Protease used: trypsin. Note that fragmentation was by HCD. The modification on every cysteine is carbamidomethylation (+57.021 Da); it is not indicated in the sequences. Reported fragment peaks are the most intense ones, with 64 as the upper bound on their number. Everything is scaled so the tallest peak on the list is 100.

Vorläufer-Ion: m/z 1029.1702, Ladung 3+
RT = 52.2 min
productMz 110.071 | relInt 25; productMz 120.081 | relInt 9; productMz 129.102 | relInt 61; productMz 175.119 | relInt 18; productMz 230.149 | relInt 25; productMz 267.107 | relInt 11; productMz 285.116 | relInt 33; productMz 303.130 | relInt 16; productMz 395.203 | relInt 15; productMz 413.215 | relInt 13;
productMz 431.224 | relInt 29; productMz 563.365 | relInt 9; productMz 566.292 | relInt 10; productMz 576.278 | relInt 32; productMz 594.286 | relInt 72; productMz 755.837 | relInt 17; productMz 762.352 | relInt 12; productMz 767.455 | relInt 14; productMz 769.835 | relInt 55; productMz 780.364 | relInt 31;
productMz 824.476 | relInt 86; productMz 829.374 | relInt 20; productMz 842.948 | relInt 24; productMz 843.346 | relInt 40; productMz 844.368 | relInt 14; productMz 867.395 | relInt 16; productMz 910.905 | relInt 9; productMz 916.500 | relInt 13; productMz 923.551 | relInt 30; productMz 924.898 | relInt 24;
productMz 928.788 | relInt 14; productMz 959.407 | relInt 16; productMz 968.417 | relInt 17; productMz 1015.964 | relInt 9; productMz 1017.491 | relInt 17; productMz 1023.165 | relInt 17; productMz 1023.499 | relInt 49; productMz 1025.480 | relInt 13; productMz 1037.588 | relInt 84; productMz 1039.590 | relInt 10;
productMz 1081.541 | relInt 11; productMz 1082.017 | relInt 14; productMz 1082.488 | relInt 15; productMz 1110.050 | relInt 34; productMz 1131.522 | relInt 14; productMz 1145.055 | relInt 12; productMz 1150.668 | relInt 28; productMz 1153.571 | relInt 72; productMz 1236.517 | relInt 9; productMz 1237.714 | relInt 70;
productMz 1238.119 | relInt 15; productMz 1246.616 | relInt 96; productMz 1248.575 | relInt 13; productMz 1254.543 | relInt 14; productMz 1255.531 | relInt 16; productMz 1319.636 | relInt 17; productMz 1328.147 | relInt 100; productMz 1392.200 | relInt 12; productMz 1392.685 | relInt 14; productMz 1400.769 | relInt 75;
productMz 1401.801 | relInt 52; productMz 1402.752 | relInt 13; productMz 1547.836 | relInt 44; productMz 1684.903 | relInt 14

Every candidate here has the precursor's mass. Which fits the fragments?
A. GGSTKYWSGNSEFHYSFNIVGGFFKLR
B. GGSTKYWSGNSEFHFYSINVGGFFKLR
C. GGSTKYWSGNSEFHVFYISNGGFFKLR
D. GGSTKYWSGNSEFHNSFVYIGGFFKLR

Option B. b and y ions with a match: 25 for A, 29 for B, 22 for C and 22 for D.

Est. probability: 0.99
Labelled peaks: H immonium = 110.07; F immonium = 120.08; y1 = 175.12; internal TK = 230.15; b4-H2O = 285.12; b4 = 303.13; b5-H2O = 413.22; b5 = 431.22; y4 = 563.37; a6 = 566.29; b6-H2O = 576.28; b6 = 594.29; b7-H2O = 762.35; y6 = 767.46; b14++ = 769.84; b7 = 780.36; y7 = 824.48; y14++ = 842.95; b8 = 867.40; y15++ = 916.50; y8 = 923.55; b16++ = 924.90; b17-H2O++ = 959.41; b17++ = 968.42; b18-H2O++ = 1015.96; parent-H2O+++ = 1023.17; parent-NH3+++ = 1023.50; y9 = 1037.59; y18++ = 1081.54; y19++ = 1110.05; b20++ = 1131.52; y20-NH3++ = 1145.06; y10 = 1150.67; y20++ = 1153.57; b12-H2O = 1236.52; y11 = 1237.71; y21++ = 1246.62; b12 = 1254.54; y22-NH3++ = 1319.64; y22++ = 1328.15; y23++ = 1392.20; y12 = 1400.77; y13 = 1547.84; y14 = 1684.90